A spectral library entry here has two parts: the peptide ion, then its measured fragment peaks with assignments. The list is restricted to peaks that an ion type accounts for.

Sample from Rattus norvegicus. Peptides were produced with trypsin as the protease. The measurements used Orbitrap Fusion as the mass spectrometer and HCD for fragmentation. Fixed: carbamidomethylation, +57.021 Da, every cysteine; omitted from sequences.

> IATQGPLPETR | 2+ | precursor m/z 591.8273
769.419 <100> y7
712.397 <52> y6
185.128 <37> b2
502.261 <31> y4
157.133 <26> a2
230.114 <19> internal-TQ
897.482 <18> y8
998.527 <17> y9
276.168 <11> y2
440.237 <11> y8-H2O^2
186.087 <10> internal-QG
880.456 <9> y8-NH3
414.236 <8> b4
175.119 <7> y1
582.822 <6> precursor-H2O^2
526.276 <6> y10-H2O^2
358.172 <5> internal-ATQG
212.103 <5> internal-TQ-H2O
286.175 <5> b3
499.762 <4> y9^2
752.393 <4> y7-NH3
396.224 <4> b4-H2O
268.165 <4> b3-H2O
155.082 <4> internal-GP
Confidence: firm